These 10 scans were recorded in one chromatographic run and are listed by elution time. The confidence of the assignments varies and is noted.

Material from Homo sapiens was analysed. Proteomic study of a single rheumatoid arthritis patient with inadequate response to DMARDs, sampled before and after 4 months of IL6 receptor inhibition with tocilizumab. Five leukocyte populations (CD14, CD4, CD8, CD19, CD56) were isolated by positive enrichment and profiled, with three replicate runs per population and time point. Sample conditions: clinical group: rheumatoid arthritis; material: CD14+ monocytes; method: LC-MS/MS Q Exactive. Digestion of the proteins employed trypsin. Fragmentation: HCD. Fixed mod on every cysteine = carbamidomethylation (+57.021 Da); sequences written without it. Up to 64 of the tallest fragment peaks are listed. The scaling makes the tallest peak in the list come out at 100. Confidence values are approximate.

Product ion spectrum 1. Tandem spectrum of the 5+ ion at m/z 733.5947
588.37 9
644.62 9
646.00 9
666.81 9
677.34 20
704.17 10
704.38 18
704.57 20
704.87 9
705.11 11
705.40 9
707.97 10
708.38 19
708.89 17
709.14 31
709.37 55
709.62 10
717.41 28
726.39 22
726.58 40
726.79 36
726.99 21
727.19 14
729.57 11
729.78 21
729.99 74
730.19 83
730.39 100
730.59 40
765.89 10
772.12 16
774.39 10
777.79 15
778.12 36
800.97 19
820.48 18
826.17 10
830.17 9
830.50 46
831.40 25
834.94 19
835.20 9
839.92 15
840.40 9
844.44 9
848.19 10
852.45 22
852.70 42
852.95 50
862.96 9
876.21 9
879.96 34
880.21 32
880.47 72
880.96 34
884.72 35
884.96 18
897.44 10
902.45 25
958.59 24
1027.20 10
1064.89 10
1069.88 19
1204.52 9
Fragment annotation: 588.37 [y5], 666.81 [b11²⁺], 717.41 [y6], 729.78 [precursor-H2O⁵⁺], 729.99 [precursor-NH3⁵⁺], 730.19 [precursor-NH3⁵⁺ 13C], 730.39 [precursor-NH3⁵⁺ 13C2], 730.59 [precursor-NH3⁵⁺ 13C3], 777.79 [y19³⁺], 800.97 [y13²⁺], 820.48 [y20³⁺], 830.50 [y7], 831.40 [b7], 839.92 [b14²⁺], 902.45 [b22³⁺], 958.59 [y8], 1069.88 [y26³⁺], 1204.52 [b10]
Peptide: KQAKEMDEEDKAFKQKQKEEQKKLEELKAK selected as M+1
Est. probability: 90%
Close rivals: none found
Explained intensity: 38%; Stretches of unproven order: K1-K4, E5-D7, E8-D10, A12-K14, Q15-Q17, K18-K22, E26-K30

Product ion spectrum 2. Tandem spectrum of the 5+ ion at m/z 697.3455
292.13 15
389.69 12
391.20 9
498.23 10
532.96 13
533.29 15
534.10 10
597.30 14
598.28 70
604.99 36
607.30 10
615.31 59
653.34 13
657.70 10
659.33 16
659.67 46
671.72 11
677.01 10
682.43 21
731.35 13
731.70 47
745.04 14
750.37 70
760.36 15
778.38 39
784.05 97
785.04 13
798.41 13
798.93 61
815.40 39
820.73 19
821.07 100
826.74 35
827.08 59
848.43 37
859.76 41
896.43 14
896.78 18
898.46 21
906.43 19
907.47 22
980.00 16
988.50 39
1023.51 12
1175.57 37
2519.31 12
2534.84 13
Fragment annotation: 292.13 [internal YQ], 391.20 [internal VYQ], 498.23 [b5-H2O], 532.96 [y14³⁺], 533.29 [y14³⁺ 13C], 597.30 [b6-H2O], 598.28 [b6-NH3], 604.99 [y16³⁺], 615.31 [b6], 659.33 [y17³⁺], 731.35 [y19³⁺], 750.37 [y20³⁺], 760.36 [b7-H2O], 778.38 [b7], 784.05 [y21³⁺], 798.93 [y14²⁺], 826.74 [y22³⁺], 827.08 [y22³⁺ 13C], 859.76 [y23³⁺], 898.46 [y16-NH3²⁺], 906.43 [b8], 980.00 [y17-NH3²⁺], 988.50 [y17²⁺], 1175.57 [y21²⁺]
Peptide: QATTNVYQVQTGSEYTDTSNHSSLKRRPSAR
Est. probability: 90%
Close rivals: none found
Explained intensity: 61%; Stretches of unproven order: Q1-V6, S13-E14, T16-D17, T18-R31

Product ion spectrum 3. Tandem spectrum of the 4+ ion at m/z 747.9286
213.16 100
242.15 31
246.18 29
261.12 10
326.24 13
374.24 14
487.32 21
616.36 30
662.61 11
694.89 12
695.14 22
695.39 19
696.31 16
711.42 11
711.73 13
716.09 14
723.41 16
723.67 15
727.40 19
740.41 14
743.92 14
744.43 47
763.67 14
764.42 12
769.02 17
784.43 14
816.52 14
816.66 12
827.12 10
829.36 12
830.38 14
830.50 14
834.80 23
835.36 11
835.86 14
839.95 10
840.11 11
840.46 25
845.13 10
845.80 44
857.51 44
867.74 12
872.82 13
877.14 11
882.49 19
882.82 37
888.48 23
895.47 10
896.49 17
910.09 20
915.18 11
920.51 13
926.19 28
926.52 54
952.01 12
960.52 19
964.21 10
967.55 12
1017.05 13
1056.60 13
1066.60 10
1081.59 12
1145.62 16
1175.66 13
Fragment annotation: 213.16 [b2], 242.15 [internal LQ], 246.18 [y2], 326.24 [b3], 374.24 [y3], 487.32 [y4], 616.36 [y5], 694.89 [y24⁴⁺], 695.14 [y24⁴⁺ 13C], 695.39 [y24⁴⁺ 13C2], 727.40 [y6-NH3], 744.43 [y6], 834.80 [b22³⁺], 845.80 [y22³⁺], 857.51 [y7], 888.48 [y23³⁺], 915.18 [b24³⁺], 926.19 [y24³⁺], 926.52 [y24³⁺ 13C], 967.55 [y8-H2O], 1056.60 [y9], 1066.60 [b19²⁺], 1175.66 [y20²⁺]
Peptide: VLLQGKGDSEHKRKKVEAQLQELQVK
Est. probability: 90%
Close rivals: none found
Explained intensity: 52%; Stretches of unproven order: V1-L2, G5-K6, G7-E17, A18-Q19, V25-K26

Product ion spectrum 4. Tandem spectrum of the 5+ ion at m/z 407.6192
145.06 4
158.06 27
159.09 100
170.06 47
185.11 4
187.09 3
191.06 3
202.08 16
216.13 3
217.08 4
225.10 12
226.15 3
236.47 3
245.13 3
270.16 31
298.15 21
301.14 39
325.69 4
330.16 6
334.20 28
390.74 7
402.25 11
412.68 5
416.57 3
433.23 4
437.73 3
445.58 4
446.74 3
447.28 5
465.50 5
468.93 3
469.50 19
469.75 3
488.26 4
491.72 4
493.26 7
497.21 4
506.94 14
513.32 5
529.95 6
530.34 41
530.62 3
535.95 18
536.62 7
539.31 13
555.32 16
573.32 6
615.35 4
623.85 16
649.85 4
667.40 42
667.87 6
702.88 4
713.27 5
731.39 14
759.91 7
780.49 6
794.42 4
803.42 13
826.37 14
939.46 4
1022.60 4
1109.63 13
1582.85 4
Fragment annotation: 145.06 [internal SG], 159.09 [immonium W], 202.08 [internal SGG], 216.13 [internal KS], 217.08 [internal SE], 225.10 [internal SH], 325.69 [y5-NH3²⁺], 330.16 [internal SEL], 334.20 [y5²⁺], 390.74 [y6²⁺], 447.28 [y7²⁺], 468.93 [y12³⁺], 506.94 [y14³⁺], 513.32 [y4-NH3], 530.34 [y4], 535.95 [y15³⁺], 555.32 [y9²⁺], 615.35 [y10-NH3²⁺], 623.85 [y10²⁺], 667.40 [y5], 702.88 [y12²⁺], 731.39 [y13²⁺], 759.91 [y14²⁺], 780.49 [y6], 794.42 [y15-H2O²⁺], 803.42 [y15²⁺], 1022.60 [y8], 1109.63 [y9]
Peptide: [+43.0058]-AWKSGGASHSELIHNLRK
Est. probability: 99%
Close rivals: none found
Explained intensity: 55%; Stretches of unproven order: A1-K3, A7-S8, N15-K18

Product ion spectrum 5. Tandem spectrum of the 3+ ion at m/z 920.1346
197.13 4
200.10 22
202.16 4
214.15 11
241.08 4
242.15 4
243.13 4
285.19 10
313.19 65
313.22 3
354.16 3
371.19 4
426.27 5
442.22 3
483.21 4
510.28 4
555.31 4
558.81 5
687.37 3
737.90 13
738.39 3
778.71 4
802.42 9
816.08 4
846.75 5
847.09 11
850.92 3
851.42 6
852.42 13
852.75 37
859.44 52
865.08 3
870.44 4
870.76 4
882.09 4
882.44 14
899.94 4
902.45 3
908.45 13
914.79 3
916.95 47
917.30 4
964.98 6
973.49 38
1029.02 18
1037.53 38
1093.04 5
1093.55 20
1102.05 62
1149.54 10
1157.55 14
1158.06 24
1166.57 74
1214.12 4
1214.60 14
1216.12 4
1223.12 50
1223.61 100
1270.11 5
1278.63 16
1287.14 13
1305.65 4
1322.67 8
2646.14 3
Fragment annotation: 200.10 [internal AQ], 214.15 [internal QL-CO], 242.15 [internal QL], 243.13 [internal LE], 285.19 [a3], 313.19 [b3], 371.19 [internal QLE], 426.27 [b4], 555.31 [b5], 558.81 [y9²⁺], 687.37 [y11²⁺], 737.90 [y12²⁺], 802.42 [y13²⁺], 850.92 [y14-NH3²⁺], 851.42 [y14-NH3²⁺ 13C], 859.44 [y14²⁺], 908.45 [y15-NH3²⁺], 916.95 [y15²⁺], 964.98 [y16-NH3²⁺], 973.49 [y16²⁺], 1029.02 [y17-NH3²⁺], 1037.53 [y17²⁺], 1093.04 [y18-H2O²⁺], 1093.55 [y18-NH3²⁺], 1102.05 [y18²⁺], 1157.55 [y19-H2O²⁺], 1158.06 [y19-NH3²⁺], 1166.57 [y19²⁺], 1214.12 [y20-H2O²⁺], 1214.60 [y20-NH3²⁺], 1223.12 [y20²⁺], 1278.63 [y21-NH3²⁺], 1287.14 [y21²⁺], 1322.67 [y22²⁺]
Peptide: IAQLEEQLDNETKERQAACKQVR selected as M+1
Est. probability: 90%
Close rivals: none found
Explained intensity: 71%; Stretches of unproven order: K13-E14, R15-R23

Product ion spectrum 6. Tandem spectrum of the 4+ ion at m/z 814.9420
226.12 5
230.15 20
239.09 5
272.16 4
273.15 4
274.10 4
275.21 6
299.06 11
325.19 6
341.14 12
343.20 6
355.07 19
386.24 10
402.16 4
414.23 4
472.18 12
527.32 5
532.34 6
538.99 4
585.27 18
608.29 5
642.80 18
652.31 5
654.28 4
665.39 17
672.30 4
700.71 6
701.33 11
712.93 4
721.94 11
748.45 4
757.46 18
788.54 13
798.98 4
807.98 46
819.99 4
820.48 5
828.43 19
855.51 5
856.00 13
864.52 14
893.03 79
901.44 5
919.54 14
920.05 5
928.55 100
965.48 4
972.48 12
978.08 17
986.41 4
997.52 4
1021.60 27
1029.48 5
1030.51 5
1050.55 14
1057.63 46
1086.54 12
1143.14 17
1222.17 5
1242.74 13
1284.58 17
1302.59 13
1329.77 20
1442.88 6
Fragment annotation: 226.12 [internal PQ], 230.15 [b2], 272.16 [internal ISA], 273.15 [internal SGK], 274.10 [internal GES], 275.21 [y2], 341.14 [internal PQD], 343.20 [internal AGIT], 386.24 [y3-H2O], 472.18 [internal PQDM], 532.34 [y4], 538.99 [y15³⁺], 585.27 [internal PQDMI], 608.29 [b12²⁺], 642.80 [b13-H2O²⁺], 665.39 [y12²⁺], 701.33 [b6], 712.93 [y13-H2O²⁺], 721.94 [y13²⁺], 748.45 [y14-H2O²⁺], 757.46 [y14²⁺], 788.54 [y6], 798.98 [y15-H2O²⁺], 807.98 [y15²⁺], 855.51 [y16-H2O²⁺], 856.00 [y16-NH3²⁺], 864.52 [y16²⁺], 893.03 [y17²⁺], 901.44 [b8], 919.54 [y18-H2O²⁺], 928.55 [y18²⁺], 972.48 [b9], 978.08 [y19²⁺], 1021.60 [y20²⁺], 1057.63 [y9], 1086.54 [b11], 1143.14 [y23²⁺], 1222.17 [y25²⁺], 1242.74 [y11], 1284.58 [b13-H2O], 1302.59 [b13], 1329.77 [y12], 1442.88 [y13]
Peptide: TKPQDMISAGGESVAGITAISGKPGDKKKEKK
Est. probability: 99%
Close rivals: none found
Explained intensity: 83%; Stretches of unproven order: T1-K2, P3-M6, G22-K23, P24-D26, K29-E30

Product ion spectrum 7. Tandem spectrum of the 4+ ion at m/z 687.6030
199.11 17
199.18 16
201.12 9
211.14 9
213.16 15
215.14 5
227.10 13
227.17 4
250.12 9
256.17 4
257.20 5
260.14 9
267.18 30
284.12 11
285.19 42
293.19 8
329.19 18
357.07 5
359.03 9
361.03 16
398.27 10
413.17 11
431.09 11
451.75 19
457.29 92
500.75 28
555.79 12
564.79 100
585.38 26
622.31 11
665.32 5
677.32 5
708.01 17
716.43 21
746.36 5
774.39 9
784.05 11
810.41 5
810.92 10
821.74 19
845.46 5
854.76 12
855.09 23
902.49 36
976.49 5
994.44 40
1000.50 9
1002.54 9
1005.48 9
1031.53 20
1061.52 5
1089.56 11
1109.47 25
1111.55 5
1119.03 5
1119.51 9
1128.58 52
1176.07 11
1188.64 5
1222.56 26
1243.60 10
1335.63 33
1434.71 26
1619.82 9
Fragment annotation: 199.11 [internal PE-CO], 199.18 [internal LI-CO], 213.16 [internal VL], 227.10 [internal PE], 227.17 [internal LI], 257.20 [a3], 260.14 [internal MK], 267.18 [b3-H2O], 284.12 [internal PEG], 285.19 [b3], 293.19 [y5²⁺], 398.27 [b4], 413.17 [internal PEGE], 451.75 [y8²⁺], 457.29 [y4], 555.79 [y10-H2O²⁺], 564.79 [y10²⁺], 585.38 [y5], 622.31 [y11²⁺], 708.01 [y17³⁺], 716.43 [y6], 746.36 [y18³⁺], 784.05 [y19³⁺], 810.41 [b13²⁺], 821.74 [y20³⁺], 845.46 [y7], 854.76 [y21³⁺], 855.09 [y21³⁺ 13C], 902.49 [y8], 1031.53 [y9], 1061.52 [y17²⁺], 1111.55 [y10-NH3], 1119.03 [y18²⁺], 1128.58 [y10], 1243.60 [y11], 1619.82 [b13]
Peptide: GKVLIDIREYWMDPEGEMKPGRK
Est. probability: 99%
Close rivals: none found
Explained intensity: 66%; Stretches of unproven order: G1-K2, I7-M12, P20-K23

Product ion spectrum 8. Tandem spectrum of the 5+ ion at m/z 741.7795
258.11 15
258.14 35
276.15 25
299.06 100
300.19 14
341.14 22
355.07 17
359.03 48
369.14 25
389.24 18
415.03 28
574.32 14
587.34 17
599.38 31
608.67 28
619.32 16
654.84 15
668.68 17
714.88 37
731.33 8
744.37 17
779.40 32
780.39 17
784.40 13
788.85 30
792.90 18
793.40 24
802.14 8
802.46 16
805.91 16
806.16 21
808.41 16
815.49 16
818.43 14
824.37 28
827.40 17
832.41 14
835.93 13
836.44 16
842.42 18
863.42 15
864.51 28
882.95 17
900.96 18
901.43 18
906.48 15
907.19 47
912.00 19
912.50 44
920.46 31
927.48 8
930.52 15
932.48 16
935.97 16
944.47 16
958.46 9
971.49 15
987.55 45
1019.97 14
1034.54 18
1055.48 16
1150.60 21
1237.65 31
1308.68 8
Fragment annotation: 258.11 [internal AGE], 258.14 [y2-H2O], 276.15 [y2], 369.14 [b4-NH3], 389.24 [y3], 574.32 [y5], 619.32 [y11²⁺], 654.84 [y12²⁺], 792.90 [y14²⁺], 793.40 [y14²⁺ 13C], 815.49 [y7], 842.42 [y15²⁺], 882.95 [y16-H2O²⁺], 912.50 [y8-H2O], 930.52 [y8], 987.55 [y9], 1150.60 [y10], 1237.65 [y11], 1308.68 [y12]
Peptide: QAGEVTFADAHRPKLNEGVVEFASYGDLKNAIEK selected as M+1
Est. probability: 70%
Close rivals: Q[+0.9840]AGEVTFADAHRPKLNEGVVEFASYGDLKNAIEK (20%)
The extra dalton could be deamidation or an isotope peak.

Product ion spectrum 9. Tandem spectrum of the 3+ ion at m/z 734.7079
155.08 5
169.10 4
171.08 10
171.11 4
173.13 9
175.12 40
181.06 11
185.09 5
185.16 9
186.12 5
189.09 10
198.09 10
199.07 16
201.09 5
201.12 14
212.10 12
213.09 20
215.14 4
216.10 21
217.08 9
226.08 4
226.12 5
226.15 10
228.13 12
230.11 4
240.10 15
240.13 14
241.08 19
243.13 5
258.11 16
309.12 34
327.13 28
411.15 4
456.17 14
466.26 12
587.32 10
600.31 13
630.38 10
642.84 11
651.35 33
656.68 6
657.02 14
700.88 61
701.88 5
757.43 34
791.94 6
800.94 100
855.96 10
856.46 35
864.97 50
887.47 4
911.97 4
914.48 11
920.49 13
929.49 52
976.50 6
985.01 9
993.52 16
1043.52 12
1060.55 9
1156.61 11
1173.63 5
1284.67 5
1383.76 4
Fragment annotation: 173.13 [internal SL-CO], 175.12 [y1], 189.09 [a2], 198.09 [internal SQ-H2O], 199.07 [b2-H2O], 201.09 [internal EA], 201.12 [internal SL], 215.14 [internal LE-CO], 216.10 [internal SQ], 217.08 [b2], 228.13 [internal VQ], 230.11 [internal QE-CO], 240.10 [internal QE-H2O], 243.13 [internal LE], 258.11 [internal QE], 327.13 [b3-H2O], 456.17 [b4-H2O], 466.26 [y7²⁺], 587.32 [y9²⁺], 630.38 [y4], 642.84 [y10-NH3²⁺], 651.35 [y10²⁺], 700.88 [y11²⁺], 757.43 [y12²⁺], 791.94 [y13-H2O²⁺], 800.94 [y13²⁺], 855.96 [y14-H2O²⁺], 856.46 [y14-NH3²⁺], 864.97 [y14²⁺], 914.48 [y7-NH3], 920.49 [y15-H2O²⁺], 929.49 [y15²⁺], 985.01 [y16-NH3²⁺], 993.52 [y16²⁺], 1043.52 [y8-NH3], 1060.55 [y8], 1156.61 [y9-NH3], 1173.63 [y9], 1284.67 [y10-NH3]
Peptide: ESQEQSLVQLEATEWRLR
Est. probability: 99%
Close rivals: none found
Explained intensity: 76%; Stretches of unproven order: E1-S2, A12-E14, W15-L17

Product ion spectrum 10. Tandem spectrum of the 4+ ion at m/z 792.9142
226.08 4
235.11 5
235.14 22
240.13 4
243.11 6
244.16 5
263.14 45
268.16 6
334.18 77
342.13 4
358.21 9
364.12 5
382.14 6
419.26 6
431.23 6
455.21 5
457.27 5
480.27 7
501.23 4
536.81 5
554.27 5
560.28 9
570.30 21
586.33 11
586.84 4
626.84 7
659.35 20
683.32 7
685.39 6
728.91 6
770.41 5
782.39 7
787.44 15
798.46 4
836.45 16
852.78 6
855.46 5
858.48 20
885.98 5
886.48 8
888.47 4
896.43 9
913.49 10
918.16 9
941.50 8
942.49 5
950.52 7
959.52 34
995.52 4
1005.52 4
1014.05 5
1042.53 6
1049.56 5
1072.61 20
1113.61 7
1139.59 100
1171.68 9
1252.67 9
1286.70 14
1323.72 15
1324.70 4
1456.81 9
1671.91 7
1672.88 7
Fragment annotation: 226.08 [b3-NH3], 243.11 [b3], 268.16 [internal PVA], 358.21 [y10³⁺], 431.23 [y4], 480.27 [y9²⁺], 536.81 [y10²⁺], 560.28 [y5], 659.35 [y6], 728.91 [y14²⁺], 770.41 [y7-NH3], 787.44 [y7], 836.45 [y16²⁺], 852.78 [y24³⁺], 858.48 [y8], 885.98 [y17²⁺], 886.48 [y17²⁺ 13C], 918.16 [y26³⁺], 942.49 [y9-NH3], 959.52 [y9], 1014.05 [y19²⁺], 1049.56 [y20²⁺], 1072.61 [y10], 1113.61 [y21²⁺], 1171.68 [y11], 1286.70 [y12], 1456.81 [y14], 1671.91 [y16]
Peptide: GQGSSPVAMQKAQQVSQGLDVLTAKVENAAR
Est. probability: 99%
Close rivals: none found
Explained intensity: 38%; Stretches of unproven order: G1-G3, P6-V7, A8-Q10, S16-Q17, G18-L19, N28-R31